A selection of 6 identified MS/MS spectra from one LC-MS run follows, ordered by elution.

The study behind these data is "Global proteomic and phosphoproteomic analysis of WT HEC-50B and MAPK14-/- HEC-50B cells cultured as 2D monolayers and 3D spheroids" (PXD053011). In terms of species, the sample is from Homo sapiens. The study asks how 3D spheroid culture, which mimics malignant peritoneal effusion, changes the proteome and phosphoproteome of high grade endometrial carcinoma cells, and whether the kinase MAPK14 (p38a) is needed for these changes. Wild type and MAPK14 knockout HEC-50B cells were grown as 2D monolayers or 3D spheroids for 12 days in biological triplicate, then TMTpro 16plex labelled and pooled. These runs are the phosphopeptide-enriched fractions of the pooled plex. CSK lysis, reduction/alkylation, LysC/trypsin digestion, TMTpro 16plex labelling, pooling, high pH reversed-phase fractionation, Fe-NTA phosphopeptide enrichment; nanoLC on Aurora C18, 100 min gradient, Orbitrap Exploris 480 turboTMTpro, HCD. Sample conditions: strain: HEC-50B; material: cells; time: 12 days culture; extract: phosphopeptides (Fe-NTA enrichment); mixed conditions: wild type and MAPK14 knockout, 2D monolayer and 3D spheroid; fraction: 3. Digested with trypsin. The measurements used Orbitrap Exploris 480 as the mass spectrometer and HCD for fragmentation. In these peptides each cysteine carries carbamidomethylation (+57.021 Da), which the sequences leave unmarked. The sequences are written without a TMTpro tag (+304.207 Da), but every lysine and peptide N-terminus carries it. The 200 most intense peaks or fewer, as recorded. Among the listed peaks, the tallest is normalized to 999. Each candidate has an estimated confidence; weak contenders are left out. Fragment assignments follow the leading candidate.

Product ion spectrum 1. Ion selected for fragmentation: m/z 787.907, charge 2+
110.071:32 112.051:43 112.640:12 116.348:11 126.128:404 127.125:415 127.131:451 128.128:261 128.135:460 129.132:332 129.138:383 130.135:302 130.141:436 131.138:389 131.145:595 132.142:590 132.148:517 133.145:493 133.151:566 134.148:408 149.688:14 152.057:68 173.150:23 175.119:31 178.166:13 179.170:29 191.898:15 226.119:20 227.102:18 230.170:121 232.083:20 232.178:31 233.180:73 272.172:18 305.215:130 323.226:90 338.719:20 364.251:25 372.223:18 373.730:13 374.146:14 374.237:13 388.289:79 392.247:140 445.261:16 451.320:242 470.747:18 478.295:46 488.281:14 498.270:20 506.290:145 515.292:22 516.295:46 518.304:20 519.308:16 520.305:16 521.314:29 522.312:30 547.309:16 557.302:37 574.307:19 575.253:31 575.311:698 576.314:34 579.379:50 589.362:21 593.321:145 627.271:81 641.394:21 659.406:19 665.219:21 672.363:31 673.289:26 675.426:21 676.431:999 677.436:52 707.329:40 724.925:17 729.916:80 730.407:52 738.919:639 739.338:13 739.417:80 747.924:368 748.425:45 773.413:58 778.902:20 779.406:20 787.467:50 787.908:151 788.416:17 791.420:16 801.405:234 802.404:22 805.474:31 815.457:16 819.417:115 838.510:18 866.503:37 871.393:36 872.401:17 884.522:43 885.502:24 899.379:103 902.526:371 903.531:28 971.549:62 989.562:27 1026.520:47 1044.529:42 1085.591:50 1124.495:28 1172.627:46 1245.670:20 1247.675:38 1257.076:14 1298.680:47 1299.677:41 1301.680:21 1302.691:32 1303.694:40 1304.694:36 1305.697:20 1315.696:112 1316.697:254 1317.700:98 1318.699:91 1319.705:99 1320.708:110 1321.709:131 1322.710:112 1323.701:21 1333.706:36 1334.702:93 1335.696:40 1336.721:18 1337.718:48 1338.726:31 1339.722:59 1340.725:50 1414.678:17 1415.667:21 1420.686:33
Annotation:
ion	m/z
reporter	126.128
reporter	127.125
reporter	127.131
reporter	128.128
reporter	128.135
reporter	129.132
reporter	129.138
reporter	130.135
reporter	130.141
reporter	131.138
reporter	131.145
reporter	132.142
reporter	132.148
reporter	133.145
reporter	133.151
reporter	134.148
int. PQ	226.119
int. PE	227.102
whole tag	305.215
a1	364.251
b1	392.247
y1	451.320
a2	478.295
b2-H2O	488.281
b2	506.290
b3-H3PO4	575.311
b3-H3PO4 iso1	576.314
y2	579.379
y3-NH3	659.406
b4-H3PO4	672.363
b3	673.289
y3	676.431
y3 iso1	677.436
precursor-H3PO4 2+	738.919
precursor-H3PO4 2+ iso1	739.417
precursor-H2O 2+	778.902
precursor-H2O 2+ iso1	779.406
y4-H2O	787.467
precursor 2+	787.908
precursor 2+ iso1	788.416
b5-H3PO4	801.405
b5-H3PO4 iso1	802.404
y4	805.474
a5	871.393
a5 iso1	872.401
y5-H2O	884.522
y5-NH3	885.502
b5	899.379
y5	902.526
y5 iso1	903.531
y6-H3PO4	971.549
b7-H3PO4	1026.520
y7-H3PO4	1085.591
b7	1124.495
Best match: SNS[Phospho]PEPQK
Estimated probability: 0.99
Calculated monoisotopic mass: 1573.7998 Da
Cleavages seen: 7 of 7
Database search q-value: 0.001
Protein match: C-Jun-amino-terminal kinase-interacting protein 4 (SPAG9, O60271)

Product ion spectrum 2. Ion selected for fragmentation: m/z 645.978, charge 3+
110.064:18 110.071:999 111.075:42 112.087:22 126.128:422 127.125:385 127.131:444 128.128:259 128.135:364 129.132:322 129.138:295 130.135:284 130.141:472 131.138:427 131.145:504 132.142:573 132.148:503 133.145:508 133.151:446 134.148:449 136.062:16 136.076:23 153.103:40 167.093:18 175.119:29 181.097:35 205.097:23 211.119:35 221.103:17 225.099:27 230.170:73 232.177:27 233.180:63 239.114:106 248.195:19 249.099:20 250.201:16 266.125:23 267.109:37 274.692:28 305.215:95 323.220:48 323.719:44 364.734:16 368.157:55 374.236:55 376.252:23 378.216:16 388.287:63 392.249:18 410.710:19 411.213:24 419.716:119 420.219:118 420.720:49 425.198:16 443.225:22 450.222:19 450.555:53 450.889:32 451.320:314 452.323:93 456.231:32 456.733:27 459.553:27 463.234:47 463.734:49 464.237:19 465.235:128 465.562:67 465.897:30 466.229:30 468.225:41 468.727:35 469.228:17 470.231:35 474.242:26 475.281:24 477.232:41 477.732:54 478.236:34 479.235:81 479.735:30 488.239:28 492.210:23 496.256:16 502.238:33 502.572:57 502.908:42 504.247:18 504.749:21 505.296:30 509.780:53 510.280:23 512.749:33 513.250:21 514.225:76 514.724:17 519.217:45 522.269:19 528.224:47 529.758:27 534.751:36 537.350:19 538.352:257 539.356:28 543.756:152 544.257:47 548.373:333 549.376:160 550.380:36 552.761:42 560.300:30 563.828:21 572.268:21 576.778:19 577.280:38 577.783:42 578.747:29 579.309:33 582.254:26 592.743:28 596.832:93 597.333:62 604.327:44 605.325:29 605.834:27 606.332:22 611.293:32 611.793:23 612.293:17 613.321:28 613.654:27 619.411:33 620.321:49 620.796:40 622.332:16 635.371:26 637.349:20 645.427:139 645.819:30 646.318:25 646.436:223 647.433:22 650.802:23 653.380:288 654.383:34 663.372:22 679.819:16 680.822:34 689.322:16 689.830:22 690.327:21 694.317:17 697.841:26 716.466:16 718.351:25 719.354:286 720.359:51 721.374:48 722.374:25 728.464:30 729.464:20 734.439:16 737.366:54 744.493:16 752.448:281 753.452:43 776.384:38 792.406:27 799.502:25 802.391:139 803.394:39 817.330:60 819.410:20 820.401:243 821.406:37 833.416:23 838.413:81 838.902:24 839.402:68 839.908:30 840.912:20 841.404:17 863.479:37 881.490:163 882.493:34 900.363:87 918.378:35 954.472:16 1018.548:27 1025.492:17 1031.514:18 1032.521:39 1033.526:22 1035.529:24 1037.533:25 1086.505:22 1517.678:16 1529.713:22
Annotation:
ion	m/z
Imm-H	110.071
Imm-H iso1	111.075
reporter	126.128
reporter	127.125
reporter	127.131
reporter	128.128
reporter	128.135
reporter	129.132
reporter	129.138
reporter	130.135
reporter	130.141
reporter	131.138
reporter	131.145
reporter	132.142
reporter	132.148
reporter	133.145
reporter	133.151
reporter	134.148
int. TH-CO	211.119
int. TH-H2O	221.103
int. TH	239.114
int. HE-H2O	249.099
int. HE	267.109
whole tag	305.215
int. THE	368.157
y1	451.320
y1 iso1	452.323
b2-H3PO4	475.281
b6-H3PO4 2+	479.235
b6-H3PO4 2+ iso1	479.735
y6 2+	509.780
y6 2+ iso1	510.280
b6-H2O 2+	519.217
b6 2+	528.224
y2	538.352
y2 iso1	539.356
b7-H3PO4 2+	543.756
b7-H3PO4 2+ iso1	544.257
y7 2+	560.300
b7 2+	592.743
b3-H3PO4	604.327
b3-H3PO4 iso1	605.325
b3-H3PO4 iso2	606.332
precursor-H3PO4 3+	613.321
precursor-H3PO4 3+ iso1	613.654
y3-H2O	635.371
b9-H3PO4 2+	650.802
y3	653.380
y3 iso1	654.383
b10-H3PO4 2+	694.317
b4-H3PO4	719.354
b4-H3PO4 iso1	720.359
y4-H2O	734.439
y4	752.448
y4 iso1	753.452
b4	817.330
b5-H3PO4	820.401
b5-H3PO4 iso1	821.406
y5-H2O	863.479
y5	881.490
y5 iso1	882.493
b5-H2O	900.363
b5	918.378
y6	1018.548
b7-H3PO4	1086.505
Best match: S[Phospho]TEDTHEVDSK
Estimated probability: 0.90
Lower-ranked matches: ST[Phospho]EDTHEVDSK - 0.05
Same sequence; the site is what is uncertain.
Calculated monoisotopic mass: 1934.9120 Da
Cleavages seen: 7 of 10
Protein match: Transient receptor potential cation channel subfamily M member 7 (TRPM7, Q96QT4)

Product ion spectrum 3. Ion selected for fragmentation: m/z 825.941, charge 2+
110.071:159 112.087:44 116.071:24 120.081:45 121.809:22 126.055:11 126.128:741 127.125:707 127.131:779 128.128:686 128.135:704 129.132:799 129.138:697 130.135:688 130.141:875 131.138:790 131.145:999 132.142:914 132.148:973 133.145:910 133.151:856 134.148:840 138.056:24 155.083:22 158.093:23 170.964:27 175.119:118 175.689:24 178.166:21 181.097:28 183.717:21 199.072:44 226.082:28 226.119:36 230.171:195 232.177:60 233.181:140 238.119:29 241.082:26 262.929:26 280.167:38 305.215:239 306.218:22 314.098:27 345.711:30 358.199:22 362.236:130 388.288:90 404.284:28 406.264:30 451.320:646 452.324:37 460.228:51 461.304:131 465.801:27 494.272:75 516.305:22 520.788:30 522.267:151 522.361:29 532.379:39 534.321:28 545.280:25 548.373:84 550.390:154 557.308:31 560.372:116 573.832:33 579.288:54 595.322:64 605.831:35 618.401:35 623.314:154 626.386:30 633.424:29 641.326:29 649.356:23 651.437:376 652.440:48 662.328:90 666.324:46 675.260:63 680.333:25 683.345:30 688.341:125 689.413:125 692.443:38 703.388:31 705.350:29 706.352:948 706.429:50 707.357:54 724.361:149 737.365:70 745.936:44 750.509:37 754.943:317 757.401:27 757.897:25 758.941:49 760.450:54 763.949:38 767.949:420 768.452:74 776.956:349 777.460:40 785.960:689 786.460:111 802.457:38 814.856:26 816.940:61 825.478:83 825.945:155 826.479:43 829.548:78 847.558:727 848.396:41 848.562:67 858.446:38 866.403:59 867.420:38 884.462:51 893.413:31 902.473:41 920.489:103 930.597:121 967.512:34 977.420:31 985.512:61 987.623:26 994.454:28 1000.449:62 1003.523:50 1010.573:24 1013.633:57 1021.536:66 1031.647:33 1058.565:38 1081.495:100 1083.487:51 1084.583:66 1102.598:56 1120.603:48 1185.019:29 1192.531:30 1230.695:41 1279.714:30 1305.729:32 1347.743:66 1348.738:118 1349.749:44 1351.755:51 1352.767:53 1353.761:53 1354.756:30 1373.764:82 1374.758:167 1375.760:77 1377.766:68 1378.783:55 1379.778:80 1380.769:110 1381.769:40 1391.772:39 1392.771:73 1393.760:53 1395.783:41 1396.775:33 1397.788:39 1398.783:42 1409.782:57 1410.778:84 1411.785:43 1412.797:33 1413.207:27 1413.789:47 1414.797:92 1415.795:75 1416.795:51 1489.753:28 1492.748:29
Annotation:
ion	m/z
reporter	126.128
reporter	127.125
reporter	127.131
reporter	128.128
reporter	128.135
reporter	129.132
reporter	129.138
reporter	130.135
reporter	130.141
reporter	131.138
reporter	131.145
reporter	132.142
reporter	132.148
reporter	133.145
reporter	133.151
reporter	134.148
whole tag	305.215
whole tag iso1	306.218
b1	362.236
y1	451.320
y1 iso1	452.324
y6-H3PO4 2+	465.801
a2	494.272
b2	522.267
y2-H2O	532.379
y2	550.390
a3	595.322
b3	623.314
y3-H2O	633.424
y3	651.437
y3 iso1	652.440
b4-H3PO4	706.352
b4-H3PO4 iso1	707.357
y4	750.509
precursor-H3PO4 2+	776.956
precursor-H3PO4 2+ iso1	777.460
precursor-H2O 2+	816.940
precursor 2+	825.945
y5-H2O	829.548
y5	847.558
y5 iso1	848.562
b6-H3PO4	902.473
y6-H3PO4	930.597
b6	1000.449
b7-H3PO4	1003.523
y7-H3PO4	1031.647
b7-H2O	1083.487
b8-H3PO4	1102.598
Best match: GCTT[Phospho]PVTVK
Estimated probability: 0.99
Calculated monoisotopic mass: 1649.8709 Da
Cleavages seen: 8 of 8
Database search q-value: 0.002
Protein match: Kinesin-like protein KIF20B (KIF20B, Q96Q89)

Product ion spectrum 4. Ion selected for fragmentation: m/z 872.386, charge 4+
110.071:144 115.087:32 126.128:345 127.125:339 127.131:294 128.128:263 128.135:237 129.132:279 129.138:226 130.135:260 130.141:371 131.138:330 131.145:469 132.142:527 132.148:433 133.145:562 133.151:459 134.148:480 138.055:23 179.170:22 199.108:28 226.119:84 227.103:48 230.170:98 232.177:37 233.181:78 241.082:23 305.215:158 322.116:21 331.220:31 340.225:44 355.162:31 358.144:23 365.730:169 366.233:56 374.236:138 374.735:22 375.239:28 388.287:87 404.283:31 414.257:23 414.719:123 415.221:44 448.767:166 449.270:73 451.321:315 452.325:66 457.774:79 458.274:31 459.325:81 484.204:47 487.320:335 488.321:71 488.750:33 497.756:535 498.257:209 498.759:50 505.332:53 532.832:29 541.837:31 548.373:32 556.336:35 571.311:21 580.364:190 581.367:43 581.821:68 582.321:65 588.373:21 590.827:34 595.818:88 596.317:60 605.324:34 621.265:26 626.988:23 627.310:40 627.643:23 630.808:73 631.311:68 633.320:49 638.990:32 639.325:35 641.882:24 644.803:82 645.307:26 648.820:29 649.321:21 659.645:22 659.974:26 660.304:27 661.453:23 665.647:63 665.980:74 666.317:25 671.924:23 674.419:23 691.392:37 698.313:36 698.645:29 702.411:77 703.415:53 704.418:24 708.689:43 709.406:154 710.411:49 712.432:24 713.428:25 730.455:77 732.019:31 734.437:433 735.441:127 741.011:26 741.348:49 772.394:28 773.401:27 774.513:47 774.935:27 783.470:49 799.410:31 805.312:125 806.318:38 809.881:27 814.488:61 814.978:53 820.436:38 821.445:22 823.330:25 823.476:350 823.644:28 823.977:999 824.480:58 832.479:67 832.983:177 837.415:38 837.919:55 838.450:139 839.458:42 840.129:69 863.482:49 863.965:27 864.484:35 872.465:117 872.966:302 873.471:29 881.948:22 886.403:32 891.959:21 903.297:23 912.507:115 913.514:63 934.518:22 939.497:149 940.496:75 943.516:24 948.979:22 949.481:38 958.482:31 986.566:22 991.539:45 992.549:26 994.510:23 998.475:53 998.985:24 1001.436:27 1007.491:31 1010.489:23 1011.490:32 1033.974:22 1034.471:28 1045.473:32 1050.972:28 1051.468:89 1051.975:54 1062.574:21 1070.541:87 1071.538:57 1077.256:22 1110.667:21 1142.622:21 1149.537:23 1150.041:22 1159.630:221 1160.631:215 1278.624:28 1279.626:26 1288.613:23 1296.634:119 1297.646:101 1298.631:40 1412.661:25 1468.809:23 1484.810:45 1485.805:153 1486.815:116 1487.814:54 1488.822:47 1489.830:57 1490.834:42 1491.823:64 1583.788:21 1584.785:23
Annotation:
ion	m/z
Imm-H	110.071
reporter	126.128
reporter	127.125
reporter	127.131
reporter	128.128
reporter	128.135
reporter	129.132
reporter	129.138
reporter	130.135
reporter	130.141
reporter	131.138
reporter	131.145
reporter	132.142
reporter	132.148
reporter	133.145
reporter	133.151
reporter	134.148
whole tag	305.215
b3 2+	331.220
int. PQE	355.162
int. PEM	358.144
b4-H3PO4 2+	365.730
b4-H3PO4 2+ iso1	366.233
b1	404.283
b5-H3PO4 2+	414.257
b4 2+	414.719
b4 2+ iso1	415.221
y1	451.321
y1 iso1	452.325
int. PQEE	484.204
b2-H2O	487.320
b2-H2O iso1	488.321
b6-H3PO4 2+	497.756
b6-H3PO4 2+ iso1	498.257
b6-H3PO4 2+ iso2	498.759
b2	505.332
y2	580.364
y2 iso1	581.367
b8-H3PO4 2+	595.818
b8-H3PO4 2+ iso1	596.317
int. PQEEH	621.265
b8 2+	644.803
b8 2+ iso1	645.307
y8 2+	648.820
y8 2+ iso1	649.321
y3-H2O	691.392
y3	709.406
y3 iso1	710.411
b4-H3PO4	730.455
y4-H2O	820.436
y4-H2O iso1	821.445
b12-H3PO4 2+	837.415
b12-H3PO4 2+ iso1	837.919
y4	838.450
y4 iso1	839.458
b12 2+	886.403
y5	939.497
y5 iso1	940.496
b6-H3PO4	994.510
y15-H3PO4 2+	1050.972
y6	1070.541
y6 iso1	1071.538
y8-H2O	1278.624
y8-H2O iso1	1279.626
b8	1288.613
y8	1296.634
y8 iso1	1297.646
Best match: VTRS[Phospho]PS[Phospho]PVPQEEHS[Phospho]DPEMTEEEK
Estimated probability: 0.99
Calculated monoisotopic mass: 3485.4997 Da
Cleavages seen: 13 of 22
Protein match: Arginine/serine-rich protein PNISR (PNISR, Q8TF01)

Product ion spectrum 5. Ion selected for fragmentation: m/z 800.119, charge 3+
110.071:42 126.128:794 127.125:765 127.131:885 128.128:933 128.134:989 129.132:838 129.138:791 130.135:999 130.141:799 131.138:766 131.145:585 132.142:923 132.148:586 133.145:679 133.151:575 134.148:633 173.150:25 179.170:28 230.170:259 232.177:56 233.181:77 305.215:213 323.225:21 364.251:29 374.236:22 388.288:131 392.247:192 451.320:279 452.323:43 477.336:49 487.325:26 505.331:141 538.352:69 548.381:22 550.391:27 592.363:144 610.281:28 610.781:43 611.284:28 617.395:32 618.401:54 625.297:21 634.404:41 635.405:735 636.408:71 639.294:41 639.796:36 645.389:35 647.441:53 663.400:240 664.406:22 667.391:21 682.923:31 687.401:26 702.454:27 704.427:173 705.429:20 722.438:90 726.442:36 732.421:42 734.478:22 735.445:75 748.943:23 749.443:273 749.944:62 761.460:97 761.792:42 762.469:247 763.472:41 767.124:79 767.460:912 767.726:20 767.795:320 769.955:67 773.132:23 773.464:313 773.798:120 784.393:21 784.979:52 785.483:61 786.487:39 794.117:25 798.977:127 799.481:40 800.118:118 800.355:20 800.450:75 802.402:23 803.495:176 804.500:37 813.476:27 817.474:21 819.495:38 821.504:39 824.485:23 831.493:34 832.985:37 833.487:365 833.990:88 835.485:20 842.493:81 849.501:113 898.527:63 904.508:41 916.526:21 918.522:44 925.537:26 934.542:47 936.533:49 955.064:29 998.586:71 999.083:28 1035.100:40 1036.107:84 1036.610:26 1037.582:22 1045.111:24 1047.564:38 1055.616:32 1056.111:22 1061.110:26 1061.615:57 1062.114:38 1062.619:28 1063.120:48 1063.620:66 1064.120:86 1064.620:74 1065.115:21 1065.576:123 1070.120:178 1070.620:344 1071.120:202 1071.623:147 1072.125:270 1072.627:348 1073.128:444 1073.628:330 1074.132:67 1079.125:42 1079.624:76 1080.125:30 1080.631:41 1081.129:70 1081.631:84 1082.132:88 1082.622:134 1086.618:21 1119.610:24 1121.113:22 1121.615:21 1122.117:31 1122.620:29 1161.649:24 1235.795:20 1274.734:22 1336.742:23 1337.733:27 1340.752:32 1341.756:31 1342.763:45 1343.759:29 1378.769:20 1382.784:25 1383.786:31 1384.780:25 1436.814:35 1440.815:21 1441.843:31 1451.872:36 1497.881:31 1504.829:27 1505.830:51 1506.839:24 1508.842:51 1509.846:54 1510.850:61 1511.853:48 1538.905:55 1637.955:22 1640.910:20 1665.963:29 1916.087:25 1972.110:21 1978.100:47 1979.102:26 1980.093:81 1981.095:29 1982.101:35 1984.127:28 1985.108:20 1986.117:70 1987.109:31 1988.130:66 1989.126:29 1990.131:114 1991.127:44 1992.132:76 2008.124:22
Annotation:
ion	m/z
reporter	126.128
reporter	127.125
reporter	127.131
reporter	128.128
reporter	128.134
reporter	129.132
reporter	129.138
reporter	130.135
reporter	130.141
reporter	131.138
reporter	131.145
reporter	132.142
reporter	132.148
reporter	133.145
reporter	133.151
reporter	134.148
whole tag	305.215
a1	364.251
b1	392.247
y1	451.320
y1 iso1	452.323
a2	477.336
b2-H2O	487.325
b2	505.331
y2	538.352
b3	592.363
y3-H2O	617.395
y6-H3PO4 2+	618.401
y3	635.405
y3 iso1	636.408
b4-H2O	645.389
b4	663.400
b4 iso1	664.406
y6 2+	667.391
y7-H3PO4 2+	682.923
y4-H3PO4	704.427
y4-H3PO4 iso1	705.429
y8-H3PO4 2+	726.442
a5	734.478
b9 2+	749.443
b9 2+ iso1	749.944
b5	762.469
b5 iso1	763.472
precursor-H3PO4 3+	767.460
precursor-H3PO4 3+ iso1	767.795
y9-H3PO4 2+	769.955
y4-H2O	784.393
precursor-H2O 3+	794.117
precursor 3+	800.118
precursor 3+ iso1	800.450
y4	802.402
y5-H3PO4	803.495
y5-H3PO4 iso1	804.500
y10-H3PO4 2+	819.495
a6	821.504
b6-H2O	831.493
b11-H3PO4 2+	833.487
b11-H3PO4 2+ iso1	833.990
b6	849.501
y12-H3PO4 2+	898.527
b7-H2O	918.522
b13-H3PO4 2+	925.537
b7	936.533
y13-H3PO4 2+	955.064
a8	1037.582
b8-H2O	1047.564
b8	1065.576
y6-H3PO4	1235.795
y8-H3PO4	1451.872
b9	1497.881
y9-H3PO4	1538.905
b11-H3PO4	1665.963
Best match: SISAVSSEKVS[Phospho]PSK
Estimated probability: 0.99
Calculated monoisotopic mass: 2397.3338 Da
Cleavages seen: 13 of 13
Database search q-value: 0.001
Protein match: Microtubule-associated protein 1B (MAP1B, P46821)

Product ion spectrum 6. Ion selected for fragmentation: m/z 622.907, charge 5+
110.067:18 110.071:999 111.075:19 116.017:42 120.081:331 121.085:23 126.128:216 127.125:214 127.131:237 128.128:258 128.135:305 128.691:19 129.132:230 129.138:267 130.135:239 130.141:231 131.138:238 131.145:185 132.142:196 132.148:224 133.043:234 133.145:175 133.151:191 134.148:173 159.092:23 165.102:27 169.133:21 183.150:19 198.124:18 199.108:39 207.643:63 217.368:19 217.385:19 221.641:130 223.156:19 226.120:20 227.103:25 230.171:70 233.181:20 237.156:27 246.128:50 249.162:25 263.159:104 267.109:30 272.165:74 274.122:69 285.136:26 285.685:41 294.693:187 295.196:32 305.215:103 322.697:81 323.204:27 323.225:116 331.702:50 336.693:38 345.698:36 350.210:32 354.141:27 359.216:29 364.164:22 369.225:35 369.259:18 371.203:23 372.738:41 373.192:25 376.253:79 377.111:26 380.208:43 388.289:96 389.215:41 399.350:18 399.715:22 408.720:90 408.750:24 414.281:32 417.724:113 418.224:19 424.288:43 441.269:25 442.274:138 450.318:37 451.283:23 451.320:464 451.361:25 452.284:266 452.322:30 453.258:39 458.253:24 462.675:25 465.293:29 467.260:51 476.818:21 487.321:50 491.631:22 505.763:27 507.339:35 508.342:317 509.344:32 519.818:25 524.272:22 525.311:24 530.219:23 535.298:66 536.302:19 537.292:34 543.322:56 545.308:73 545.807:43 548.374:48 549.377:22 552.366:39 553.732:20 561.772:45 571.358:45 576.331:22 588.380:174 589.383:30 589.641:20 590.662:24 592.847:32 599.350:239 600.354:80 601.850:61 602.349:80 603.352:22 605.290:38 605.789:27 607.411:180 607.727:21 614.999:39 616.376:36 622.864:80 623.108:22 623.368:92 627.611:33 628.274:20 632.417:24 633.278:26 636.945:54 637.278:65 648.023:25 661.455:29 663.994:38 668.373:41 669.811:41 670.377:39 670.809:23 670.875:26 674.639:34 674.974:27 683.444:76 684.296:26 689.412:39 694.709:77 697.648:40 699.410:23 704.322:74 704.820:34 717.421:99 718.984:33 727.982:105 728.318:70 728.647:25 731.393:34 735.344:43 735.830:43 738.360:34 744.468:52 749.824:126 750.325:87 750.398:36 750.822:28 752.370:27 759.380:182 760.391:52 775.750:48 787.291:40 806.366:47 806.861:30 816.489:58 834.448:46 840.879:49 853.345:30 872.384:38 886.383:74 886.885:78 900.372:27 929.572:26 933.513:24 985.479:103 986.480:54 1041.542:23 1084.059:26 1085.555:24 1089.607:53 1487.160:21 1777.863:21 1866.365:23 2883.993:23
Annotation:
ion	m/z
Imm-H	110.071
Imm-H iso1	111.075
Imm-F	120.081
Imm-F iso1	121.085
reporter	126.128
reporter	127.125
reporter	127.131
reporter	128.128
reporter	128.135
reporter	129.132
reporter	129.138
reporter	130.135
reporter	130.141
reporter	131.138
reporter	131.145
reporter	132.142
reporter	132.148
Imm-C(cam)	133.043
reporter	133.145
reporter	133.151
reporter	134.148
int. PE-CO	199.108
int. PE	227.103
int. CI-CO	246.128
int. EH	267.109
int. CI	274.122
y2 2+	294.693
y2 2+ iso1	295.196
whole tag	305.215
y3-H2O 2+	350.210
int. EHS	354.141
y3 2+	359.216
int. PEH	364.164
int. CLV	373.192
int. SEC	377.111
y4 2+	408.750
a1	424.288
y1	451.320
b1	452.284
y1 iso1	452.322
y5 2+	465.293
y6 2+	545.308
y6 2+ iso1	545.807
b6 2+	561.772
a2	571.358
y2	588.380
y2 iso1	589.383
y7-H2O 2+	592.847
b2	599.350
b2 iso1	600.354
y7 2+	601.850
y7 2+ iso1	602.349
b7 2+	605.290
b7 2+ iso1	605.789
b12 3+	636.945
b12 3+ iso1	637.278
b8 2+	669.811
y8 2+	670.377
y8 2+ iso1	670.875
b13 3+	674.639
b13 3+ iso1	674.974
y3-H2O	699.410
y3	717.421
b14 3+	727.982
b14 3+ iso1	728.318
b14 3+ iso2	728.647
a3	731.393
b9 2+	749.824
b9 2+ iso1	750.325
y9 2+	750.398
b9 2+ iso2	750.822
y15 3+	752.370
b3	759.380
b10 2+	806.366
b10 2+ iso1	806.861
y4	816.489
b11 2+	886.383
b11 2+ iso1	886.885
y5	929.572
b5	985.479
b5 iso1	986.480
y6	1089.607
Best match: FFCPEHSECICHICLVEHK
Estimated probability: 0.99
Calculated monoisotopic mass: 3109.4892 Da
Cleavages seen: 18 of 18
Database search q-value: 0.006
Protein match: E3 ubiquitin/ISG15 ligase TRIM25 (TRIM25, Q14258)